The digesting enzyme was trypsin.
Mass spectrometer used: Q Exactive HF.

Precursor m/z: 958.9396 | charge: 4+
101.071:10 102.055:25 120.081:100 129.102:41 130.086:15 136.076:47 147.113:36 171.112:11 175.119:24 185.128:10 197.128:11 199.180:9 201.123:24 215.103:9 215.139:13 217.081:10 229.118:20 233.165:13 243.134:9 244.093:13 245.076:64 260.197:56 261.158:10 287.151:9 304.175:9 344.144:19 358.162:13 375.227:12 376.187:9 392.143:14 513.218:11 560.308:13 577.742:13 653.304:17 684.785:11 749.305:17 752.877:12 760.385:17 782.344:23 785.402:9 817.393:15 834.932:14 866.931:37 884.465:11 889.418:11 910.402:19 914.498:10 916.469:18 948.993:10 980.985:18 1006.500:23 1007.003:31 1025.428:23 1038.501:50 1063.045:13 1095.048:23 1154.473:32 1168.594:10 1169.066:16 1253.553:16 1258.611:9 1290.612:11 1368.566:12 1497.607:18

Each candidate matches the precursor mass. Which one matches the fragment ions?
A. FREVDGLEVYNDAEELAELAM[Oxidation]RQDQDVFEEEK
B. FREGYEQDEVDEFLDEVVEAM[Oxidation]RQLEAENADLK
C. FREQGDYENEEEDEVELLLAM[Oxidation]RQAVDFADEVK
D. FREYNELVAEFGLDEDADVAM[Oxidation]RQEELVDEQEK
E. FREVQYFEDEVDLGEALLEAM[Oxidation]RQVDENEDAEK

The answer is FREGYEQDEVDEFLDEVVEAM[Oxidation]RQLEAENADLK, option B.

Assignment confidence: firm
Annotated peaks: 120.081 [imm. F]; 245.076 [internal DE]; 260.197 [y2]; 1038.501 [y18^2]; 136.076 [imm. Y]; 129.102 [y1-18]; 866.931 [y15^2]; 147.113 [y1]; 1154.473 [b9]; 1007.003 [y18-64^2 13C]; 102.055 [imm. E]; 201.123 [internal EV-28]; 1095.048 [y19^2]; 1025.428 [b8]; 1006.500 [y18-64^2]; 782.344 [b6]; 229.118 [internal EV]; 344.144 [internal DEV]; 910.402 [b7]; 980.985 [y17^2]; 916.469 [y16^2]; 1497.607 [b12]; 749.305 [b12^2]; 760.385 [y7]; 653.304 [b5]; 1253.553 [b10]; 817.393 [y14^2]; 130.086 [y1-17]; 392.143 [internal DEF]; 834.932 [y15-64^2]; 244.093 [internal QD]; 233.165 [internal FL-28]; 577.742 [b9^2]; 1063.045 [y19-64^2]; 215.139 [internal LE-28]; 560.308 [y5]; 358.162 [internal LDE]; 375.227 [y3]; 1368.566 [b11]; 752.877 [y13^2]; 889.418 [y8]; 684.785 [b11^2]; 513.218 [b8^2]; 1290.612 [y22^2]; 884.465 [y16-64^2]; 1168.594 [y20^2]; 261.158 [internal FL]; 217.081 [internal DE-28]; 101.071 [imm. Q]; 287.151 [b2-17]; 243.134 [internal LE]; 304.175 [b2]; 785.402 [y14-64^2]; 1258.611 [y22-64^2]; 215.103 [internal VD]; 376.187 [internal FLD]